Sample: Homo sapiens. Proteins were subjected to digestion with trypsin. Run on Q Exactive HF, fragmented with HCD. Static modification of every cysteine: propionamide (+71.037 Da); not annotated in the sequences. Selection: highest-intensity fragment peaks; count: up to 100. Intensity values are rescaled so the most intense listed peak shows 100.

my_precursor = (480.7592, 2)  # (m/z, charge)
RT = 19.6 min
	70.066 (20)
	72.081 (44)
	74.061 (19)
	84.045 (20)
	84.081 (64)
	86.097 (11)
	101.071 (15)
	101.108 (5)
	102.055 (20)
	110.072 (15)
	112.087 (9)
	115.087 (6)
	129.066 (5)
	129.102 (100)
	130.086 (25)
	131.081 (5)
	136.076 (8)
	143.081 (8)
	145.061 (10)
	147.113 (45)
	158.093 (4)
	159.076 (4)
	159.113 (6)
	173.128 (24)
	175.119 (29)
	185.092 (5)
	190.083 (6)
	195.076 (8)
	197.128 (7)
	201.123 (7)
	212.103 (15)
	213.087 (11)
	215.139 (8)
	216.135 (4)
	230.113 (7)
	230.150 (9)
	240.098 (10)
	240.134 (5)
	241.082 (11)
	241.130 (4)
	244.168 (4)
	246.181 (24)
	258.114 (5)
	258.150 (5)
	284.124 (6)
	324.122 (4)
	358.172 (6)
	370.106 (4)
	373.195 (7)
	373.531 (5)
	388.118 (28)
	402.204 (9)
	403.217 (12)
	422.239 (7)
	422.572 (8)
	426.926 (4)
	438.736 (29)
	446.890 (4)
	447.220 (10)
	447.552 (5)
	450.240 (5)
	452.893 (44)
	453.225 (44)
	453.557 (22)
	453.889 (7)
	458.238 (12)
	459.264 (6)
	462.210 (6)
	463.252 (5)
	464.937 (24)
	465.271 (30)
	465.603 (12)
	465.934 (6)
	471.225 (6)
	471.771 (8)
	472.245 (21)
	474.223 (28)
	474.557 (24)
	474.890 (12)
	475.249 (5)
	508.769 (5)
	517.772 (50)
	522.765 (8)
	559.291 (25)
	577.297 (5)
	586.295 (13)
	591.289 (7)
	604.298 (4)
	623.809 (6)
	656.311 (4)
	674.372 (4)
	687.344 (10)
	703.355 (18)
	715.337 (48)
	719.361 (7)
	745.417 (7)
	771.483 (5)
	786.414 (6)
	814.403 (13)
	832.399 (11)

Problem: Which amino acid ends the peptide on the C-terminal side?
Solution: K, lysine.

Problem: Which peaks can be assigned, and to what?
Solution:
imm V 72.081
a1 74.061
imm E-H2O 84.045
imm K-NH3 84.081
imm Q 101.071
imm K 101.108
imm E 102.055
imm R-NH3 112.087
y1-H2O 129.102
y1-NH3 130.086
y1 147.113
b2-NH3 241.130
y2 246.181
b6++ 358.172
b4 458.238
precursor-NH3++ 472.245
b5 586.295
a6 687.344
b6 715.337
a7 786.414
b7 814.403

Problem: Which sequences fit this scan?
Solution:
* TRAEQEVK (probable)

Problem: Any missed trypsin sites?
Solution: The missed-cleavage count is 1, with no cut after R2.